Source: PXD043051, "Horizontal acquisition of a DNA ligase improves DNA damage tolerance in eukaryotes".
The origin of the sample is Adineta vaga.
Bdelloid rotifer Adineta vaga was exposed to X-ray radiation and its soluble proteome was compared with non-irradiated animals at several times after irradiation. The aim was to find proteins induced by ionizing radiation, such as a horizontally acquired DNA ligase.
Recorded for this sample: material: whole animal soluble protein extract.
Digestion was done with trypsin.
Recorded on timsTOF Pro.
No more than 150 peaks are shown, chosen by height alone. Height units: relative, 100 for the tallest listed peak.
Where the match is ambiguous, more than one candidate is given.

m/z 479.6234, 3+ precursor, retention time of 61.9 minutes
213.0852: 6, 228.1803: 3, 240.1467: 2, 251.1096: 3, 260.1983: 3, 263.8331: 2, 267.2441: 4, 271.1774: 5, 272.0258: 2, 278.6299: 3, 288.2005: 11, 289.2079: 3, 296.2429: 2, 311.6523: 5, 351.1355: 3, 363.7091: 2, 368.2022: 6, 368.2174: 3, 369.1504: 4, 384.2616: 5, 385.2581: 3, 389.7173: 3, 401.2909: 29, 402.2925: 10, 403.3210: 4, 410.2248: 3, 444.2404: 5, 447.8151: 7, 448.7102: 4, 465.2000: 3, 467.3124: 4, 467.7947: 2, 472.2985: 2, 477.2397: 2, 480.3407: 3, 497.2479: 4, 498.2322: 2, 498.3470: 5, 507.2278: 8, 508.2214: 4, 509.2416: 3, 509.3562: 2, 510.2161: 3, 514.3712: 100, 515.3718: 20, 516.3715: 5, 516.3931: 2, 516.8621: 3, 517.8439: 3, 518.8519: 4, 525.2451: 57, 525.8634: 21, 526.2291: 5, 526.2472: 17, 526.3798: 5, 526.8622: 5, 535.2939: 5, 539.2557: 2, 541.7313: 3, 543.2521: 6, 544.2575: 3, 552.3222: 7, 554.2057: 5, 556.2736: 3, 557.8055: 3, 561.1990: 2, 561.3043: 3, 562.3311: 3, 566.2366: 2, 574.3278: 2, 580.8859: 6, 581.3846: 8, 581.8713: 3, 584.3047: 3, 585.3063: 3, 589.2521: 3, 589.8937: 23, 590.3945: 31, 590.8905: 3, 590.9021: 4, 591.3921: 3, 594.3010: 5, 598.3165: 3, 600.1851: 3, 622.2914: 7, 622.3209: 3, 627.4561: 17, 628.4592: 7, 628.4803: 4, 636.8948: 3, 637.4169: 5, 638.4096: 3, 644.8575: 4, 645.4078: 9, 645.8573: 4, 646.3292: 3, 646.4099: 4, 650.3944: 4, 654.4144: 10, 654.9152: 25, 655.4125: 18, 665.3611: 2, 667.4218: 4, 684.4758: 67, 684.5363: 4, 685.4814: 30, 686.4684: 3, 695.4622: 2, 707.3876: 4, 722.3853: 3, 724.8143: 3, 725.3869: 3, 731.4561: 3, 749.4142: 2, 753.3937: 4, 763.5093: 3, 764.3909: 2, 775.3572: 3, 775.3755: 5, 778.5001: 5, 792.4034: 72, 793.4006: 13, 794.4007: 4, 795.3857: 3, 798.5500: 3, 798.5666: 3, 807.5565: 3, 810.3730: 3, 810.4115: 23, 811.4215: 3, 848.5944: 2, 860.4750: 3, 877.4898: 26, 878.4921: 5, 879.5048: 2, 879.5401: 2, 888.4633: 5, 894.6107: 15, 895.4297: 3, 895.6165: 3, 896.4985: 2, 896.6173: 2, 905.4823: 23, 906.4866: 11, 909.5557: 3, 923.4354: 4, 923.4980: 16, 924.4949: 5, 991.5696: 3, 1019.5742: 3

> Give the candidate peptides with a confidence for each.
EEQRPLGLILLR (99%)

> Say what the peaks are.
288.2005 y2, 401.2909 y3, 514.3712 y4, 627.4561 y5, 684.4758 y6, 894.6107 y8, 447.8151 y8(2+), 525.8634 y9(2+), 589.8937 y10(2+), 654.4144 y11(2+), 543.2521 b4, 753.3937 b6, 810.4115 b7, 923.4980 b8, 271.1774 y2-NH3, 384.2616 y3-NH3, 581.3846 y10-NH3(2+), 645.4078 y11-H2O(2+), 525.2451 b4-H2O, 526.2291 b4-NH3, 622.2914 b5-H2O, 311.6523 b5-H2O(2+), 792.4034 b7-H2O, 905.4823 b8-H2O, 402.2925 y3 isotope, 515.3718 y4 isotope, 516.3715 y4 2nd isotope, 526.2472 b4-H2O isotope, 544.2575 b4 isotope, 590.3945 y10(2+) isotope, 590.8905 y10(2+) 2nd isotope, 591.3921 y10(2+) 3rd isotope, 628.4592 y5 isotope, 685.4814 y6 isotope, 793.4006 b7-H2O isotope, 794.4007 b7-H2O 2nd isotope, 811.4215 b7 isotope, 895.6165 y8 isotope, 896.6173 y8 2nd isotope, 906.4866 b8-H2O isotope, 924.4949 b8 isotope

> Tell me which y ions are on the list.
y2, y3, y4, y5, y6, y8, y9, y10 and y11.

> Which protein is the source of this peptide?
Sm protein B (EDS130_LOCUS972, A0A813MYG9, Adineta ricciae), residues 62 to 73; the same sequence is also encoded elsewhere (other genes: 9).